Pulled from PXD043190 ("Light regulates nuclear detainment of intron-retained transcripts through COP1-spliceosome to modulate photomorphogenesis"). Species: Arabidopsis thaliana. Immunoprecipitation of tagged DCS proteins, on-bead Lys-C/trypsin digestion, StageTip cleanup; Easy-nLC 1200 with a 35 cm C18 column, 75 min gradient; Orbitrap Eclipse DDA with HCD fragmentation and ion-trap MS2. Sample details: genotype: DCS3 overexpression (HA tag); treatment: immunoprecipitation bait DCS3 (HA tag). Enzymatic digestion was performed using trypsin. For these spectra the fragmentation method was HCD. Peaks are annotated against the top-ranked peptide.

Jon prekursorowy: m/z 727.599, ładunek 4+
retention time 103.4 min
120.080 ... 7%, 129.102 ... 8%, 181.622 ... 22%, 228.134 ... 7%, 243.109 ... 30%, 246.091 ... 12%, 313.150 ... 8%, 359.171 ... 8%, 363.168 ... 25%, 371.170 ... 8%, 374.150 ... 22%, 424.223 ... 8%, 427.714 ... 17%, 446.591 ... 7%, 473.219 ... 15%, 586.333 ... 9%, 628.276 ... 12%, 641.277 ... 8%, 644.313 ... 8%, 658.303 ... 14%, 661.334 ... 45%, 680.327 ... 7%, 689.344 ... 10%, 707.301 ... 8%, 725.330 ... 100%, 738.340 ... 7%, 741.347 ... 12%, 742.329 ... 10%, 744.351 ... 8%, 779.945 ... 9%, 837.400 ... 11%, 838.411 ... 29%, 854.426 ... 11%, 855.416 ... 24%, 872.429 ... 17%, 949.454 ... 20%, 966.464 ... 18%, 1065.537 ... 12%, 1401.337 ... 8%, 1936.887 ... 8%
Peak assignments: 424.22 = y3 +YNK; 628.28 = y5 +GM[Oxidation]; 725.33 = y6 +P; 363.17 = y6²⁺; 838.41 = y7 +L; 966.46 = y8 +Q; 1065.54 = y9 +V; 689.34 = y12²⁺ +PTN; 243.11 = b2 +NQ; 374.15 = b3 +M; 473.22 = b4 +V; 658.30 = b6 +NA; 872.43 = b8 +TL; 129.10 = y1-H2O; 661.33 = y6-CH4SO; 949.45 = y8-NH3; 641.28 = b6-NH3; 741.35 = b7-H2O; 742.33 = b7-NH3; 854.43 = b8-H2O; 855.42 = b8-NH3; 228.13 = internal-NI; 246.09 = internal-MN; 313.15 = internal-NPT
Leading candidate: NQMVNATLMNIADNPTNVQLPGM[Oxidation]YNK
Assignment confidence: very likely, 90%
Modified residues: oxidation on M23
Chemical formula: C122H199N35O41S3
Bonds covered: 12 of 25
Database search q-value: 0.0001
Precursor neutral mass: 2906.367 Da
Specificity: one end was not made by the enzyme
Order not fixed by the main ion series: N1-Q2, N5-A6, T7-L8, M9-N14, P15-N17, G22-M23, Y24-K26